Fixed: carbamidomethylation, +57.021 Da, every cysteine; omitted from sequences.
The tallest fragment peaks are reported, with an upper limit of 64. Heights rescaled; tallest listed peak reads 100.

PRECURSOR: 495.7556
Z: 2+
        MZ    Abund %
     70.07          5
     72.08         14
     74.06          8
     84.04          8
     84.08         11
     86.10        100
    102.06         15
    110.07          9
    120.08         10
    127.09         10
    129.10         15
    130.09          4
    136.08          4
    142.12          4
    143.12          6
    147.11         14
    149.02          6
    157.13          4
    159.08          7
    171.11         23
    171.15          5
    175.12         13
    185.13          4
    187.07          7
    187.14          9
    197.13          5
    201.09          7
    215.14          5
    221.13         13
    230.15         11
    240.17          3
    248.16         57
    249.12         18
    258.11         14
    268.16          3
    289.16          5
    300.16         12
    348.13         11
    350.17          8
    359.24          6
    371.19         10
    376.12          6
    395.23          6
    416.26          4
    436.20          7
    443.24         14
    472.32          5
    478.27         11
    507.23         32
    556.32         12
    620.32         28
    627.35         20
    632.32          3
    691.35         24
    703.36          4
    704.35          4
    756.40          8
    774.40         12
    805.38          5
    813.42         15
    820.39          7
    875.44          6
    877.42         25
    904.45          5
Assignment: LGEALAM(+15.99)NR
Confidence: high
Formula: C40H71N13O14S
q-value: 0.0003
Source protein: Glutamine--fructose-6-phosphate aminotransferase [isomerizing] (glmS, Q9HT25)
Observed mass: 989.497 Da
Order not fixed by the main ion series: none
Interpreted peaks:
- 84.04: imm. E-18
- 86.10: imm. L/I
- 102.06: imm. E
- 143.12: a(2)
- 171.11: b(2)
- 175.12: y(1)
- 258.11: int GEA
- 289.16: y(2)
- 300.16: b(3)
- 371.19: b(4)
- 436.20: y(3)
- 443.24: y(4)-64
- 507.23: y(4)
- 556.32: y(5)-64
- 620.32: y(5)
- 627.35: y(6)-64
- 691.35: y(6)
- 756.40: y(7)-64
- 813.42: y(8)-64
- 820.39: y(7)
- 877.42: y(8)

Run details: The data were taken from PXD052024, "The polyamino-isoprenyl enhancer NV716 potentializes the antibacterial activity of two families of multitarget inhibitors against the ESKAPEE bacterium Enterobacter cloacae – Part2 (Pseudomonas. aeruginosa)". Source organism: Pseudomonas aeruginosa BWHPSA046. Proteolysis: trypsin. Instrument: Q Exactive Plus. Processing: isotope clusters collapsed and converted to charge 1; other peaks left as measured.